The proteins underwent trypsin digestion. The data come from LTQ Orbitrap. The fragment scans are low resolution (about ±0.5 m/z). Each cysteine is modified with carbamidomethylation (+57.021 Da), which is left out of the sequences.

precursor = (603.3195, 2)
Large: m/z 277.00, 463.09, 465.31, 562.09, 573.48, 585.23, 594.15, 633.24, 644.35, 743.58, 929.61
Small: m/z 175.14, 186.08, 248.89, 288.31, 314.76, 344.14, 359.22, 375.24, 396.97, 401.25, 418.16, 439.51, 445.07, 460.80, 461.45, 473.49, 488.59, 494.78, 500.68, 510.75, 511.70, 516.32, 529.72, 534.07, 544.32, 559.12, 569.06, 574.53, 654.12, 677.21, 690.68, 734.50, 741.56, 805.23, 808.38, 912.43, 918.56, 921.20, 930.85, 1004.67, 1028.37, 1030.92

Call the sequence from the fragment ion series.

For precursor m/z 603.3195 and charge 2+: neutral mass 1204.624 Da.

The y ions, taken from the C-terminus, build up from water plus a proton (19.018):
y1 175.14: +156.12 = R
y2 288.31: +113.17 = L/I
y3 401.25: +112.94 = L/I
y4 516.32: +115.07 = D
y5 573.48: +57.16 = G
y6 644.35: +70.87 = A
y7 743.58: +99.23 = V
y8 929.61: +186.03 = W
From the final y ion to the full peptide (MH+): 276.02 = a gap (could be E + F, or E + M(+15.99), or L/I + Y, in either order)

b ladder (N-terminus first), start = proton (1.007):
b2 277.00: +275.99 = a gap (could be E + F, or E + M(+15.99), or L/I + Y, in either order)
b3 463.09: +186.09 = W
b4 562.09: +99.00 = V
b5 633.24: +71.15 = A
b7 805.23: +171.99 = a gap (could be A + T, or D + G, in either order)
b8 918.56: +113.33 = L/I
Step from the last b ion to MH+ less water: 269.06 = a gap (could be L/I + R, in either order)

Result: <gap 275.99>WVAGDLLR, incomplete where a mass is shown. I and L are not distinguished.

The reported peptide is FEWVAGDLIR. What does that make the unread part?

The gap of 275.99 is FE, calculated 276.111.
The whole peptide comes to 1204.624 Da, against 1204.624 measured.

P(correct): 0.99
Matched peaks: 175.14 [y1]; 248.89 [a2]; 277.00 [b2]; 288.31 [y2]; 401.25 [y3]; 445.07 [b3-18]; 463.09 [b3]; 465.31 [y8^2]; 516.32 [y4]; 529.72 [y9^2]; 544.32 [b4-18]; 562.09 [b4]; 573.48 [y5]; 574.53 [y5 isotope]; 594.15 [precursor-18^2]; 633.24 [b5]; 644.35 [y6]; 743.58 [y7]; 805.23 [b7]; 912.43 [y8-17]; 918.56 [b8]; 929.61 [y8]